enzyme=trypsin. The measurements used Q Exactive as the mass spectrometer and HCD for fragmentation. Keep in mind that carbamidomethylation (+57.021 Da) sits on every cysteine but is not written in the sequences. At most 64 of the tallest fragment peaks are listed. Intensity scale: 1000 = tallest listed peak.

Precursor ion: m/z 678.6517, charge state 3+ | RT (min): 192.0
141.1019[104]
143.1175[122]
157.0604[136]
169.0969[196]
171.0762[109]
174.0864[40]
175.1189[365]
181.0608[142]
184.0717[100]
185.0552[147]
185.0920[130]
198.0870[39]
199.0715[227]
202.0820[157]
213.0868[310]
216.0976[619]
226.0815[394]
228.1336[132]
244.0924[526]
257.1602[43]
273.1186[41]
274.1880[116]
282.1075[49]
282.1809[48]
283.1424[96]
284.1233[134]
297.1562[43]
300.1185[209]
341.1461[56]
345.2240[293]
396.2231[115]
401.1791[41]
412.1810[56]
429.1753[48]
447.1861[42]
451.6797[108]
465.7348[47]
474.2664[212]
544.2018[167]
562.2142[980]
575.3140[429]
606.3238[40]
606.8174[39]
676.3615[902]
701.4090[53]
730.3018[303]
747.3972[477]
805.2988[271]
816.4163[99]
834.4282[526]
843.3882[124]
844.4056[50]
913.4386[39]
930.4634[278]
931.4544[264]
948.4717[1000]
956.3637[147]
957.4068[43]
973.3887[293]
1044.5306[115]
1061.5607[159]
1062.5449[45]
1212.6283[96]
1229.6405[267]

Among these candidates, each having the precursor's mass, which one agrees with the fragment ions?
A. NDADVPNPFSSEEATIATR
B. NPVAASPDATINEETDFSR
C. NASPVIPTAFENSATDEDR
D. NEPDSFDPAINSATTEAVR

It's D: NEPDSFDPAINSATTEAVR. Number of matched b and y ions: 1 for A, 1 for B, 2 for C and 15 for D.

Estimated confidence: secure
Annotation: 141.1019 internal PA-CO, 169.0969 internal PA, 174.0864 internal NS-CO, 175.1189 y1+, 184.0717 internal NS-H2O, 185.0920 internal PD-CO, 202.0820 internal NS, 213.0868 internal PD, 216.0976 a2+, 226.0815 b2-H2O+, 228.1336 internal IN, 244.0924 b2+, 257.1602 y2-NH3+, 273.1186 internal NSA, 274.1880 y2+, 282.1075 internal PDS-H2O, 282.1809 internal PAI, 284.1233 internal DPA, 300.1185 internal PDS, 341.1461 b3+, 345.2240 y3+, 396.2231 internal PAIN, 447.1861 internal PDSF, 465.7348 y9-H2O++, 474.2664 y4+, 562.2142 internal PDSFD, 575.3140 y5+, 606.3238 y12-H2O++, 606.8174 y12-NH3++, 676.3615 y6+, 747.3972 y7+, 805.2988 b7+, 816.4163 y8-H2O+, 834.4282 y8+, 930.4634 y9-H2O+, 931.4544 y9-NH3+, 948.4717 y9+, 956.3637 b9-NH3+, 973.3887 b9+, 1044.5306 y10-NH3+, 1061.5607 y10+, 1212.6283 y12-NH3+, 1229.6405 y12+